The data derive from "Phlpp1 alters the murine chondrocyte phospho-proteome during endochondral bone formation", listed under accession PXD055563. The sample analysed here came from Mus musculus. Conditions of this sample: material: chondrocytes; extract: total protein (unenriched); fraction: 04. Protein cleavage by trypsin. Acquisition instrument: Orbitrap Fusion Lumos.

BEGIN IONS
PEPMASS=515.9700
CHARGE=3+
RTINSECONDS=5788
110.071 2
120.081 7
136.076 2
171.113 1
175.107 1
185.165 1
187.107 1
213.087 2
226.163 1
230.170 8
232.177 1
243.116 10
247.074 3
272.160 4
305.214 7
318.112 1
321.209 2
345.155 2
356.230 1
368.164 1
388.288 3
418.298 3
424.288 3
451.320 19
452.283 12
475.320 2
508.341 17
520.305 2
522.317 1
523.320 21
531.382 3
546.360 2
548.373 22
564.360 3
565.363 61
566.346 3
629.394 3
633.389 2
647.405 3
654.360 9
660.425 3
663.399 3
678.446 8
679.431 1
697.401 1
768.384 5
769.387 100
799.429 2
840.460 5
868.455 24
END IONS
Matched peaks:
y1 +K[+304.2071] 451.32
y1^2+ 226.16
y2 +G 508.34
y3 +G 565.36
y4 +I 678.45
b1 +[+304.2071]-F 452.28
b2 +A 523.32
b3 +M 654.36
b4 +D 769.39
b5 +V 868.46
a1 424.29
a5 840.46
int IG 171.11
int MD 247.07
int AMD 318.11
imm. F 120.08
tag ion 305.21
Possible peptides:
1. [+304.2071]-FAMDVIGGK[+304.2071] (confidence 0.99)
Error: -0.0 ppm | Bonds covered: 8 of 8 | From protein: Tyrosine-protein phosphatase non-receptor type 23 (Ptpn23, Q6PB44) | Position in protein: 300-308